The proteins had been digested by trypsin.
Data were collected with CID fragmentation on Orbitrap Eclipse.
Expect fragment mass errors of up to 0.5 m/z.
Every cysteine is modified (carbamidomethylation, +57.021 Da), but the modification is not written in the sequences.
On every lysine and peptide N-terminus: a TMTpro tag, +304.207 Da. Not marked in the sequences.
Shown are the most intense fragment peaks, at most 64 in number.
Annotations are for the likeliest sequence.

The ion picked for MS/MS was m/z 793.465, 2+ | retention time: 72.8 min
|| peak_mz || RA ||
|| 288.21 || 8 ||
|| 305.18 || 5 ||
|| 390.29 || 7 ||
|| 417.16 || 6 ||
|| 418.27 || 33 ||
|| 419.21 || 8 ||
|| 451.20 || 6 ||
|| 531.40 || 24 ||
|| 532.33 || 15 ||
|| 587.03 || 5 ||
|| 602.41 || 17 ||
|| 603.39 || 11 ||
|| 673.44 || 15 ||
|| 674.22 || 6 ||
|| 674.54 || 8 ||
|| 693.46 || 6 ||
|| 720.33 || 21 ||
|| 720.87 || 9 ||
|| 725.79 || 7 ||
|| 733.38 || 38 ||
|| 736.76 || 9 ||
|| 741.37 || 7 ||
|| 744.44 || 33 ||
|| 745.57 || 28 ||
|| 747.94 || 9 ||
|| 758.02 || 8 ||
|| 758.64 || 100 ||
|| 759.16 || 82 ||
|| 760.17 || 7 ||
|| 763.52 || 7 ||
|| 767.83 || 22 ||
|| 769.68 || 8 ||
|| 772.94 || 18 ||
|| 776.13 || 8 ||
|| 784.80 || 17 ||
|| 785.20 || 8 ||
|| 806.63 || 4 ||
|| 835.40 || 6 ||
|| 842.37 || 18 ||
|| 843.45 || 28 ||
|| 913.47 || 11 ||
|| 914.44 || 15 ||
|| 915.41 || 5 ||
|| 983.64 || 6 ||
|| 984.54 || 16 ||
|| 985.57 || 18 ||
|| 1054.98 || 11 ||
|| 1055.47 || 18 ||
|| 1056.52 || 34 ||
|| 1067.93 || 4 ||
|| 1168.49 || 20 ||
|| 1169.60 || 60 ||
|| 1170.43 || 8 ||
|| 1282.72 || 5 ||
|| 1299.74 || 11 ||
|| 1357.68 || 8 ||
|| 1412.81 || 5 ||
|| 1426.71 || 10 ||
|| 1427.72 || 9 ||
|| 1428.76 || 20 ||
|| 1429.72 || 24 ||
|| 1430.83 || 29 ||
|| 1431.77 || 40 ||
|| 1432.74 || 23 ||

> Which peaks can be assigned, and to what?
y2+ at 288.21; y3+ at 417.16; y8+ at 842.37; y9+ at 913.47; y10+ at 984.54; y11+ at 1055.47; y12+ at 1168.49; b1+ at 418.27; b2+ at 531.40; b3+ at 602.41; b4+ at 673.44; b5+ at 744.44; b8+ at 983.64; b10+ at 1169.60; a1+ at 390.29; b1+ isotope at 419.21; b10+ isotope at 1170.43

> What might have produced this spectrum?
* LLAAAPAAGEELR: 99%